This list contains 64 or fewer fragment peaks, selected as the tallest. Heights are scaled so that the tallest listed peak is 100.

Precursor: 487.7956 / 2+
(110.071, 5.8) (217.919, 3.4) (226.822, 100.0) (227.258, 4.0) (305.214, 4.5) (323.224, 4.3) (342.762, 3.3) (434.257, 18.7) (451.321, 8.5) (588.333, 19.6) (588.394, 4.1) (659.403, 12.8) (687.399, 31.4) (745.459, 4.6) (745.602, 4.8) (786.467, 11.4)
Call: [TMTpro]-EPGVVIG [strong]
Modifications: a TMTpro tag on the N-terminus | Calculated monoisotopic mass: 973.5769 Da | Matched intensity: 41% | Bond coverage: 4 of 6
Marked peaks:
| m/z | ion |
|---|---|
| 305.214 | tag ion |
| 434.257 | b1 |
| 588.333 | b3 |
| 659.403 | a4 |
| 687.399 | b4 |
| 786.467 | b5 |

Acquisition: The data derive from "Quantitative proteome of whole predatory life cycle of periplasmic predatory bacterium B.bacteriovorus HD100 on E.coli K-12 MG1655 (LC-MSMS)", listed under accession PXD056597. Biological source: Bdellovibrio bacteriovorus HD100. Conditions of this sample: strain: HD100 and K-12 MG1655; material: cell pellet; genotype: wild type; medium: Ca/HEPES buffer. Enzyme: trypsin. Instrument used: Orbitrap Fusion Lumos.